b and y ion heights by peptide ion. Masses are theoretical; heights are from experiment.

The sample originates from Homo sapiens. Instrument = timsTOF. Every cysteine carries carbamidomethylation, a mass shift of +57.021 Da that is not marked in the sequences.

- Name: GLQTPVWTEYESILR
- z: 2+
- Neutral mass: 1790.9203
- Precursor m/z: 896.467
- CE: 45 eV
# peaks
299.171|999 b3;
400.219|970 b4;
596.340|519 b6;
780.425|950 y6;
782.420|735 b7;
883.467|480 b8;
909.468|235 y7;
1010.515|637 y8;
1196.595|558 y9;
1392.716|588 y11;
1493.763|372 y12
END

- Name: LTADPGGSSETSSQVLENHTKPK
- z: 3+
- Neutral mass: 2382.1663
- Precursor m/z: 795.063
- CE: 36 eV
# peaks
244.166|786 y2;
401.203|489 b4;
498.256|234 b5;
610.367|226 y5;
612.299|247 b7;
786.363|276 b9;
799.413|117 y14^2+;
842.929|263 y15^2+;
853.453|519 y7;
886.445|297 y16^2+;
914.955|247 y17^2+;
943.466|313 y18^2+;
966.537|46 y8;
991.993|999 y19^2+;
1049.506|176 y20^2+;
1065.605|259 y9;
1070.511|305 b21^2+;
1085.025|184 y21^2+
END

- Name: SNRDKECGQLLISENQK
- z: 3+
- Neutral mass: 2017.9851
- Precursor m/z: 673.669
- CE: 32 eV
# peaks
358.183|231 b3;
389.214|313 y3;
473.210|564 b4;
474.204|999 b8^2+;
518.257|340 y4;
538.233|550 b9^2+;
594.775|883 b10^2+;
605.289|476 y5;
651.317|428 b11^2+;
707.859|469 b12^2+;
718.373|482 y6;
831.457|299 y7;
890.378|75 b7;
944.541|231 y8;
947.400|136 b8;
1072.600|285 y9;
1129.621|75 y10;
1301.627|170 b11
END

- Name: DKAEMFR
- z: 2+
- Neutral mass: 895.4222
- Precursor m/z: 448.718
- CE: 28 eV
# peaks
444.209|270 b4;
453.228|198 y3;
582.270|255 y4;
653.308|999 y5;
781.403|133 y6
END

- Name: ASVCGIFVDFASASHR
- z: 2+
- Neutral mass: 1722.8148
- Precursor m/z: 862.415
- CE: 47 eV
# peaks
418.175|936 b4;
475.197|774 b5;
557.279|414 y5;
588.281|207 b6;
628.316|450 y6;
775.385|441 y7;
890.411|702 y8;
989.480|639 y9;
1136.548|999 y10;
1249.632|324 y11;
1306.654|234 y12
END

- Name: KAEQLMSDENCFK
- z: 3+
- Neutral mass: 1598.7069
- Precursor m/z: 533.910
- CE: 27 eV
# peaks
454.212|190 y3;
457.241|367 b4;
568.255|508 y4;
570.325|318 b5;
697.297|526 y5;
701.365|424 b6;
812.324|141 y6;
899.356|999 y7
END

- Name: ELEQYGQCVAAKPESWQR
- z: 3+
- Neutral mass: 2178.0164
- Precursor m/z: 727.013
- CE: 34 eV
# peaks
243.134|420 b2;
401.696|355 y6^2+;
500.235|378 b4;
536.780|839 y9^2+;
666.330|402 y11^2+;
689.327|703 b12^2+;
705.331|225 y5;
730.359|313 y12^2+;
758.870|633 y13^2+;
802.375|414 b14^2+;
802.384|757 y6;
840.402|467 y14^2+;
904.431|278 y15^2+;
930.479|402 y7;
968.952|999 y16^2+;
1001.516|77 y8;
1072.553|59 y9;
1107.478|118 b9
END

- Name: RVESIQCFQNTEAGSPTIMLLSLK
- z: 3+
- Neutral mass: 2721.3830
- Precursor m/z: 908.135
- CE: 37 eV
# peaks
256.177|730 b2;
347.229|999 y3;
385.219|530 b3;
460.313|692 y4;
508.315|715 y9^2+;
573.397|530 y5;
574.779|684 b9^2+;
585.336|438 b5;
631.801|438 b10^2+;
682.325|753 b11^2+;
704.438|745 y6;
713.394|184 b6;
730.905|369 y14^2+;
746.846|484 b12^2+;
782.365|822 b13^2+;
810.875|645 b14^2+;
817.522|100 y7;
854.391|200 b15^2+;
873.425|307 b7;
925.490|638 y17^2+;
1015.622|161 y9;
1020.493|638 b8;
1069.535|692 y19^2+;
1075.504|799 b19^2+;
1102.654|369 y10;
1148.552|500 b9;
1159.676|469 y11;
1188.588|830 b21^2+;
1230.713|146 y12;
1262.595|638 b10
END